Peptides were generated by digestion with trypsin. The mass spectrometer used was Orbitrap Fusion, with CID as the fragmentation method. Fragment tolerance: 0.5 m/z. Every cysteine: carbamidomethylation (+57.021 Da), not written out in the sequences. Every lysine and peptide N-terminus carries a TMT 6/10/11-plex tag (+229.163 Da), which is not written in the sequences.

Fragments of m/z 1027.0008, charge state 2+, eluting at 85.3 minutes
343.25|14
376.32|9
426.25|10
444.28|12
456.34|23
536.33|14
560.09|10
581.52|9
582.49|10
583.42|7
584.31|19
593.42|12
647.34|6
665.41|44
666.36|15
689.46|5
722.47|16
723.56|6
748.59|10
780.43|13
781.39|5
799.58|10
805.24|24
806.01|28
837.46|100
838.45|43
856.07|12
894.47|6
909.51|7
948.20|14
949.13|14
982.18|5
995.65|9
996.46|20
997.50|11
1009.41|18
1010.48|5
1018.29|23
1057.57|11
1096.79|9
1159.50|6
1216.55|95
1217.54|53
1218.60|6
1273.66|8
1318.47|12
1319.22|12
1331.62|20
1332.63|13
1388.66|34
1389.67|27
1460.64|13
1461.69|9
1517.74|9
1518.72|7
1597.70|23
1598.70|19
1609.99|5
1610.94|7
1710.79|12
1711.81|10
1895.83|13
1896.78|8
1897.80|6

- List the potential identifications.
  IIHEDGYSEDECK - almost certain, 99%

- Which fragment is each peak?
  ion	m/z
b5	837.46
y8	1216.55
y8 iso1	1217.54
y3	665.41
b5 iso1	838.45
b10	1388.66
b10 iso1	1389.67
p-H2O^2	1018.29
b2	456.34
y11	1597.70
y6	996.46
y9	1331.62
y11 iso1	1598.70
b4	722.47
y2	536.33
b1	343.25
y4	780.43
y10	1460.64
y9 iso1	1332.63
b3	593.42
y12	1710.79
y12^2	856.07
y6 iso1	997.50
b7	1057.57
y11^2	799.58
y12 iso1	1711.81
y10 iso1	1461.69
b11	1517.74
y1	376.32
b9	1273.66
y5	909.51
b11 iso1	1518.72
b6	894.47
y3-H2O	647.34
b4 iso1	723.56
y7	1159.50
y4 iso1	781.39